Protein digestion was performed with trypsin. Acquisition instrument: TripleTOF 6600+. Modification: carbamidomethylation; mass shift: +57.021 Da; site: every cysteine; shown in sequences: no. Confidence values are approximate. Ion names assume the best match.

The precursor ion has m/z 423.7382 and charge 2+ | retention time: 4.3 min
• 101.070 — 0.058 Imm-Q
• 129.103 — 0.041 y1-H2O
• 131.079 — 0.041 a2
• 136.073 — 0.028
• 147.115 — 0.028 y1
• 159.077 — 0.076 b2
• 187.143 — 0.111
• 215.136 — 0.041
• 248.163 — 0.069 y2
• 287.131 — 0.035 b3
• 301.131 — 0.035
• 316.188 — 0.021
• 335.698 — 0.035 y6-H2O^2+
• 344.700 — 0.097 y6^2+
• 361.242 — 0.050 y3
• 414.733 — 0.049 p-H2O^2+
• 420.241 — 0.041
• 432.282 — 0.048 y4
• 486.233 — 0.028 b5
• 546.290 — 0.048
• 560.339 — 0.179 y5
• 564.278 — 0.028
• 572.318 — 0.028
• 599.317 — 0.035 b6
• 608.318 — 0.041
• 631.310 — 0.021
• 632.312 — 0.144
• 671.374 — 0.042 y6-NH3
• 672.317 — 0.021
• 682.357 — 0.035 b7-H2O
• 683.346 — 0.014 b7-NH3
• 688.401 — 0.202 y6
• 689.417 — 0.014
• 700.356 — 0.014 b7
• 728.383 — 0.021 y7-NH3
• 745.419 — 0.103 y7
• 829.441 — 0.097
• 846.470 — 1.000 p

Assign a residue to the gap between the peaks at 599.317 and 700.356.
Taking the difference yields 101.039, in agreement with threonine (T), residue mass 101.048.

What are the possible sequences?
TGQQALTK (prob. 99%)

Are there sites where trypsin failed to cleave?
No.